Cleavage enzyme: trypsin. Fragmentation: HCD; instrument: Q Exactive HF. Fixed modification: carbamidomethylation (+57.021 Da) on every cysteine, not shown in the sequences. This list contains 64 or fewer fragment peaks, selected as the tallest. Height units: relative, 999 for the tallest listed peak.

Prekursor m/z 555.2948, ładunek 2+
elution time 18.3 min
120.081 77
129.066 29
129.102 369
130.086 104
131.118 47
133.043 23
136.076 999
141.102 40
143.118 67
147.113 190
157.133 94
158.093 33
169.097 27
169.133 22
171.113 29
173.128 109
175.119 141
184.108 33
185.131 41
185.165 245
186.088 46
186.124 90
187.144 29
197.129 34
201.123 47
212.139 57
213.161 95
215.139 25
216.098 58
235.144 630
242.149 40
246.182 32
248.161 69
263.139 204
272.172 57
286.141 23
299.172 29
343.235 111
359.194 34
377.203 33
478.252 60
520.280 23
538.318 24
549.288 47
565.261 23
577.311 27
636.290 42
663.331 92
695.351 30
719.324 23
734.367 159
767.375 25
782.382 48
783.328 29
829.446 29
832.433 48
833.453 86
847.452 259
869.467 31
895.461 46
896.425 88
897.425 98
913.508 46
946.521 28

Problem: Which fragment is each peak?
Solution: 136.076 (immonium Y), 235.144 (a(2)), 129.102 (y(1)-H2O), 847.452 (y(8)), 185.165 (int. VL-CO), 263.139 (b(2)), 147.113 (y(1)), 734.367 (y(7)), 130.086 (y(1)-NH3), 213.161 (int. VL), 663.331 (y(6)), 248.161 (y(2)), 478.252 (y(4)), 549.288 (y(5)), 186.088 (int. AN), 359.194 (y(3)-H2O), 377.203 (y(3)), 158.093 (int. AN-CO), 299.172 (int. LAN), 829.446 (y(8)-H2O), 946.521 (y(9))

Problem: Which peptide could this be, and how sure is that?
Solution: YVLANATETK, probability 99%

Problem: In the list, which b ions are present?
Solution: b2.

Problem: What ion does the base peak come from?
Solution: It is immonium Y at m/z 136.076: the immonium ion of tyrosine.

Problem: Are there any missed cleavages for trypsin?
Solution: Zero missed sites.

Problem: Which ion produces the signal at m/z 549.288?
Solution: The peak at m/z 549.288 is y(5): the last 5 residues (ATETK), charge 1+.